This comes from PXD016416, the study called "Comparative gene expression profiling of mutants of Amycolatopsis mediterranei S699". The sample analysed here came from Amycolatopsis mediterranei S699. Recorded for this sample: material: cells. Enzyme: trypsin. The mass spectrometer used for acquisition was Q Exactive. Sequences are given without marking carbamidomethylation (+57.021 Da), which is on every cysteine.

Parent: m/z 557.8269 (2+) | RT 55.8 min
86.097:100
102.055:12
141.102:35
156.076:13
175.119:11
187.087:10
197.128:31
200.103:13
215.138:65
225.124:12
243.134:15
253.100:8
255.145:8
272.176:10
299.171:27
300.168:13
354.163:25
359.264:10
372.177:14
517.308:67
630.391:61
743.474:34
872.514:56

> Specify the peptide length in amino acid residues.
10 residues in total.

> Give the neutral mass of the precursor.
1113.639 Da, obtained as 2 × (m/z − 1.00728).

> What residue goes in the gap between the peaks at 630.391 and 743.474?
A gap of 113.083 fits leucine or isoleucine (L/I), residue mass 113.084.

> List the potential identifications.
EIEILSLAAR (confidence 0.99)

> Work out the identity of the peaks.
175.119 = y1, 517.308 = y5, 630.391 = y6, 743.474 = y7, 872.514 = y8, 243.134 = b2, 372.177 = b3, 300.168 = y3-NH3, 225.124 = b2-H2O, 354.163 = b3-H2O, 102.055 = a1, 215.138 = a2, 86.097 = L/I immonium

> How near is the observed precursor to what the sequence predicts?
By calculation the m/z is 557.8270, which means an error of -0.1 ppm.

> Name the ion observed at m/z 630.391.
Peak m/z 630.391 -> y6: the last 6 residues (LSLAAR), charge 1+.